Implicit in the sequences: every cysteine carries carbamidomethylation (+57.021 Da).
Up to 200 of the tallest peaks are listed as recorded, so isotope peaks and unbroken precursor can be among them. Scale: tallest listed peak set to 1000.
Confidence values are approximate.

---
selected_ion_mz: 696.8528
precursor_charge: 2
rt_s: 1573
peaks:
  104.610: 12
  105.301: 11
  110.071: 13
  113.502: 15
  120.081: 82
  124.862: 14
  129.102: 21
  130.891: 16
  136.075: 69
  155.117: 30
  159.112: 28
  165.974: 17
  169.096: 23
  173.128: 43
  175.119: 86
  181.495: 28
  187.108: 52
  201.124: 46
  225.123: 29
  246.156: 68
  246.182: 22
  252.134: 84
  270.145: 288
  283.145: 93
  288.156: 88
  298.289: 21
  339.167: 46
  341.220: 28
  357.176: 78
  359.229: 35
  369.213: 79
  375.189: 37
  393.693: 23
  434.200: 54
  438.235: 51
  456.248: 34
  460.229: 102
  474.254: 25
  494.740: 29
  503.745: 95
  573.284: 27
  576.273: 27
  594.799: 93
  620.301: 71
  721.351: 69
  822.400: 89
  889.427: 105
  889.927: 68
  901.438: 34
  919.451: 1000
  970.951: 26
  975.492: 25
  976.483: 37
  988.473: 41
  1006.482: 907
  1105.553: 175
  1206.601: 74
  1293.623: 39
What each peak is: 175.119 y1+ +R, 434.200 y4+ +SGD, 620.301 y6+ +SV, 721.351 y7+ +T, 822.400 y8+ +T, 919.451 y9+ +P, 460.229 y9++, 1006.482 y10+ +S, 503.745 y10++, 1105.553 y11+ +V, 1206.601 y12+ +T, 1293.623 y13+ +S, 187.108 b2+ +VS, 288.156 b3+ +T, 474.254 b5+ +VS, 901.438 y9-H2O+, 988.473 y10-H2O+, 494.740 y10-H2O++, 594.799 y12-H2O++, 169.096 b2-H2O+, 270.145 b3-H2O+, 369.213 b4-H2O+, 456.248 b5-H2O+, 159.112 a2+, 173.128 TV-CO internal, 201.124 TV internal, 375.189 STVS internal
Top candidate: VSTVSPTTSVSGDR
ID confidence: secure, 99%
Mods: none; Elemental formula: C56H97N17O24; Error: +1.3 ppm; Explained intensity: 75%; Cleavages seen: 10 of 13; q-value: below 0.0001; From protein: Transmembrane protein (TGME49_233220, S8F2E2); Measured neutral mass: 1391.691 Da; Residues whose order the peaks leave open: S9-V10, S11-D13

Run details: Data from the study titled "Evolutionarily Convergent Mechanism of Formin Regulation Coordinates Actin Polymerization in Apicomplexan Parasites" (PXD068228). The sample was obtained from Toxoplasma gondii ME49. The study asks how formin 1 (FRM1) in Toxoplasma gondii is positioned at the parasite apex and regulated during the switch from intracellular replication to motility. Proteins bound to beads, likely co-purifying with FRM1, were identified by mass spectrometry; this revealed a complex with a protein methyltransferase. Experimental condition: strain: ME49; extract: in-gel tryptic digest. The proteins underwent trypsin digestion. The experiment used Orbitrap Eclipse as its mass spectrometer.